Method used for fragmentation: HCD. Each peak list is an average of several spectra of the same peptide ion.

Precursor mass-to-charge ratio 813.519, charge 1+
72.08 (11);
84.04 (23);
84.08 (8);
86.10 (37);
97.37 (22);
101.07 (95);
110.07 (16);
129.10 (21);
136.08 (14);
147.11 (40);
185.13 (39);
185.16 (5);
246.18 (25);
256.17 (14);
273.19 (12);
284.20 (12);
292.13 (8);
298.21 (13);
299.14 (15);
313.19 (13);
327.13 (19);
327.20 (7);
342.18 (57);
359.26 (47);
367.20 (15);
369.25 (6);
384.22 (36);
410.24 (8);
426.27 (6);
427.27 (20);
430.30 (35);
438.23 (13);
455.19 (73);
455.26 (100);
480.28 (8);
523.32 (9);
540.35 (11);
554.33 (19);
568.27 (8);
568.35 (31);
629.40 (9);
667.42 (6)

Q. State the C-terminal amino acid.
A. Lysine, symbol K.

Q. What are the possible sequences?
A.
  IAAQALVK (almost certain)

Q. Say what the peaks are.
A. 147.11 y1; 246.18 y2; 359.26 y3; 430.30 y4; 629.40 y6; 185.13 b2; 256.17 b3; 384.22 b4; 455.26 b5; 568.35 b6; 667.42 b7; 129.10 y1-18; 367.20 b4-17; 438.23 b5-17; 427.27 a5; 540.35 a6; 284.20 internal ALV; 313.19 internal QAL; 342.18 internal AAQA; 72.08 imm. V; 84.04 imm. Q-17; 84.08 imm. K-17; 86.10 imm. L/I; 101.07 imm. Q

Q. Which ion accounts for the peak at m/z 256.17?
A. The annotation at m/z 256.17 is b3, which stands for the first 3 residues (IAA), charge 1+.

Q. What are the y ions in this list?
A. y1, y2, y3, y4 and y6.

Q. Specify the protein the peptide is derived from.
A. Soluble pyridine nucleotide transhydrogenase (sthA, P27306), residues 328 to 335.